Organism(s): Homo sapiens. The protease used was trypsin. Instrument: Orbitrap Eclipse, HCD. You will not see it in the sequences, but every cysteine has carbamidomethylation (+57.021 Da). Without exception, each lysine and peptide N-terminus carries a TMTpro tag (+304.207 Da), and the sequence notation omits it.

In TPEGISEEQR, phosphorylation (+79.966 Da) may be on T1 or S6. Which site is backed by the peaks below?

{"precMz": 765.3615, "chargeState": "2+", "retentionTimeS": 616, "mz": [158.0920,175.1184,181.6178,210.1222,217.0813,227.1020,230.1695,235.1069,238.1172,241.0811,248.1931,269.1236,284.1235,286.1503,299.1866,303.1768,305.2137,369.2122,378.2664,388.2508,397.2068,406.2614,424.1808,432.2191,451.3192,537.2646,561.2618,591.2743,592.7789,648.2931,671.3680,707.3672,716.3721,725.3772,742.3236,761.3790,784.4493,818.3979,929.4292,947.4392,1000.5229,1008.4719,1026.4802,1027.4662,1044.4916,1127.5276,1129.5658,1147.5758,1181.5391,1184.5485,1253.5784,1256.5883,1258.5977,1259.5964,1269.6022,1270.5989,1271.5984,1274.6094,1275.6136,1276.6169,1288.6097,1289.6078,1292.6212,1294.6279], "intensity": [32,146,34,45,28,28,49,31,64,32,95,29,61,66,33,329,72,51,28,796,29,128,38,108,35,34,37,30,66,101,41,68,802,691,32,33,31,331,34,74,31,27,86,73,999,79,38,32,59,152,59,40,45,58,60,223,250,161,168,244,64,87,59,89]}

y_5 at 648.2931, y_7 at 818.3979 and y_9 at 1044.4916 can be matched with the modification on T1, but not with it on S6. The site turns out to be T1: T[+79.9663]PEGISEEQR.

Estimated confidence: 99%
Ions assigned:
y_1: 175.1184
y_2: 303.1768
y_3: 432.2191
y_4: 561.2618
y_5: 648.2931
y_6: 761.3790
y_7: 818.3979
y_8: 947.4392
y_9: 1044.4916
y_1-NH3: 158.0920
y_2-NH3: 286.1503
y_8-H2O: 929.4292
y_9-H2O: 1026.4802
y_9-NH3: 1027.4662
b_4-H3PO4: 671.3680
b_5-H3PO4: 784.4493
b_7-H3PO4: 1000.5229
b_8-H3PO4: 1129.5658
precursor-H3PO4++: 716.3721
int SE: 217.0813
int PE: 227.1020
int PEG: 284.1235
int PEGI: 397.2068
tag ion: 305.2137